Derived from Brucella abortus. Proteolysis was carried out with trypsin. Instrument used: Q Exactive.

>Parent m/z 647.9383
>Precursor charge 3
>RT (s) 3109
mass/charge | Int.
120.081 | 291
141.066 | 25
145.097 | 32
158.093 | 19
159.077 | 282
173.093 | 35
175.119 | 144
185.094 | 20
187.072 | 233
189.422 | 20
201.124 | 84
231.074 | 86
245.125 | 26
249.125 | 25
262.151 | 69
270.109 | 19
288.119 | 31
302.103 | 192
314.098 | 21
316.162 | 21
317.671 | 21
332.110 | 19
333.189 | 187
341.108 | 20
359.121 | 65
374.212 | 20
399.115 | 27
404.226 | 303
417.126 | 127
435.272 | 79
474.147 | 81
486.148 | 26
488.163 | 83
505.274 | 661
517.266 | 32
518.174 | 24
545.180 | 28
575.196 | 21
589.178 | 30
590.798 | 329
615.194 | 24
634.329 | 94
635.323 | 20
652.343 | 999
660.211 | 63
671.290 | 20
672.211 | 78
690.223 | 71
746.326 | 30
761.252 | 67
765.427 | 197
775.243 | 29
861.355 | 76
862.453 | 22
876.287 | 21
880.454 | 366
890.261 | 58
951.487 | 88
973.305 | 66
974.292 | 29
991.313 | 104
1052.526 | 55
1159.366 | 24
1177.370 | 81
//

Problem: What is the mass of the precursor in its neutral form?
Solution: 1940.793 Da = 3 × (m/z − 1.00728).

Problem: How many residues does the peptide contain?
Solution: It contains 19 residues.

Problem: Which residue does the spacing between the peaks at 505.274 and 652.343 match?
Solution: The separation is 147.069, consistent with phenylalanine (F) at residue mass 147.068.

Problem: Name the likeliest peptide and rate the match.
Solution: DADDAGDDDTADIFTAASR - 99%

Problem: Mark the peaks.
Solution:
y1	175.119
y2	262.151
y3	333.189
y4	404.226
y5	505.274
y6	652.343
y7	765.427
y8	880.454
y9	951.487
b2	187.072
b4	417.126
b5	488.163
b6	545.180
b7	660.211
b8	775.243
b9	890.261
b10	991.313
b12	1177.370
y1-NH3	158.093
y2-NH3	245.125
y3-NH3	316.162
y6-H2O	634.329
y6-H2O^2+	317.671
y7-H2O^2+	374.212
b4-H2O	399.115
b10-H2O	973.305
b12-H2O	1159.366
a2	159.077
internal TA-CO	145.097
internal TA	173.093
internal FT	249.125
internal DTA-H2O	270.109
internal DTA	288.119
internal DDT-H2O	314.098
internal DDT	332.110
internal DDAG	359.121
F immonium	120.081

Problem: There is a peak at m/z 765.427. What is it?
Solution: mz=765.427; ion=y7; description=the last 7 residues (IFTAASR), charge 1+

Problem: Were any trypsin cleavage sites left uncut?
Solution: There are none.